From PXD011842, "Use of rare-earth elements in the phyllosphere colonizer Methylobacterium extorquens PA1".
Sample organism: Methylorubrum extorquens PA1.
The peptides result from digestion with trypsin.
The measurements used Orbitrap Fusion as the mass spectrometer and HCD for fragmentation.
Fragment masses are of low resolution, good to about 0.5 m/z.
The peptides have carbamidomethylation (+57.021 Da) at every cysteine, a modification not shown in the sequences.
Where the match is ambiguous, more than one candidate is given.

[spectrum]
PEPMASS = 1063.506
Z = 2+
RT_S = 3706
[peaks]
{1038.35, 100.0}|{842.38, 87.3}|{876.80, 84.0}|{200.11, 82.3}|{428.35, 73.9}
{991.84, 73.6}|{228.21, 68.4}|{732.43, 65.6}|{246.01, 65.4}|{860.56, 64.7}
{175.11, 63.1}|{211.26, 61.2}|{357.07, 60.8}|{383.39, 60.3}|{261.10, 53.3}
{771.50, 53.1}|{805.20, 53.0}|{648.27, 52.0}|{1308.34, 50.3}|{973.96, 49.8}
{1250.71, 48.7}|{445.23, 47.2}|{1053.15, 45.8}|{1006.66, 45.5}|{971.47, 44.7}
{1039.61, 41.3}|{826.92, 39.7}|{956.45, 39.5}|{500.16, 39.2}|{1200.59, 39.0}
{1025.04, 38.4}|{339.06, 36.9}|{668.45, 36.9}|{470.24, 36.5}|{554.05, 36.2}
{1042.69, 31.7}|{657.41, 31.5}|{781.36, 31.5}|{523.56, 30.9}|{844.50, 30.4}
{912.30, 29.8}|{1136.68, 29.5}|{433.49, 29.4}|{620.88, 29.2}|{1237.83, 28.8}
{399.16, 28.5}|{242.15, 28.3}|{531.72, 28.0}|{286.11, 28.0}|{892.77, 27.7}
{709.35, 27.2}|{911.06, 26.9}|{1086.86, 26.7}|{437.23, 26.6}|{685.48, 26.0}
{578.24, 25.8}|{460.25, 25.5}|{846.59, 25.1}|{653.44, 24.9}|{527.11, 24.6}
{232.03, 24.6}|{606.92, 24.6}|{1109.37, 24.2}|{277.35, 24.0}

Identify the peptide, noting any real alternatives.
NIESGPYDNYIQTDAAINK
Confidence: 99%
Close rivals: none found

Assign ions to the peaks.
200.11 -> a2+, 211.26 -> b2-NH3+, 228.21 -> b2+, 261.10 -> y2+, 357.07 -> b3+, 445.23 -> y4+, 732.43 -> y7+, 860.56 -> y8+, 1006.66 -> y18++, 1136.68 -> y10+, 1250.71 -> y11+

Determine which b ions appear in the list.
b2 and b3.

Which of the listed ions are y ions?
y2, y4, y7, y8, y10, y11 and y18.